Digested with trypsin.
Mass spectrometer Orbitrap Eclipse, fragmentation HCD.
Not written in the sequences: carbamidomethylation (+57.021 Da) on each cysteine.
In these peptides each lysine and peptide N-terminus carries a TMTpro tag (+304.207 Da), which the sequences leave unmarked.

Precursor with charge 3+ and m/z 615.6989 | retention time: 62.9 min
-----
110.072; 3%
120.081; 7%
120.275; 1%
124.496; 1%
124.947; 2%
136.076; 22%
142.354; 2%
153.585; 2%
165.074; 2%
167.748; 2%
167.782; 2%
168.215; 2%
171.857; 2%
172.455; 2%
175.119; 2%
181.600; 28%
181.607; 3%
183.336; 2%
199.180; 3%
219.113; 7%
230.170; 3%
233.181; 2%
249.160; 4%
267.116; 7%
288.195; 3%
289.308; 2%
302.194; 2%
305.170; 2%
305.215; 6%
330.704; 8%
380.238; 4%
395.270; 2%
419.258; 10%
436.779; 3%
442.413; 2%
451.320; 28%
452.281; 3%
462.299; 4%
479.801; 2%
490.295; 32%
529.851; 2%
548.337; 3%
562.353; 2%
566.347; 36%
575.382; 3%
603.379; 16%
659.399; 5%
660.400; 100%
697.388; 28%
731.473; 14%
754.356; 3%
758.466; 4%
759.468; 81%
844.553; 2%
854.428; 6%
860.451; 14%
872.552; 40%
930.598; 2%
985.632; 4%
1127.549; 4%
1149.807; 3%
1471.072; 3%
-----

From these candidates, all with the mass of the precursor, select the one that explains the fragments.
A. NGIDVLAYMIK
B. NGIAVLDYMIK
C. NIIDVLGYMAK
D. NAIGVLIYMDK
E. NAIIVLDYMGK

Answer: D

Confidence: 99%
Fragment matches: 136.08 -> Y immonium; 305.22 -> whole tag; 419.26 -> b(1); 451.32 -> y(1); 462.30 -> a(2); 490.30 -> b(2); 548.34 -> y(2)-18; 566.35 -> y(2); 575.38 -> a(3); 603.38 -> b(3); 660.40 -> b(4); 697.39 -> y(3); 731.47 -> a(5); 759.47 -> b(5); 844.55 -> a(6); 860.45 -> y(4); 872.55 -> b(6); 985.63 -> b(7)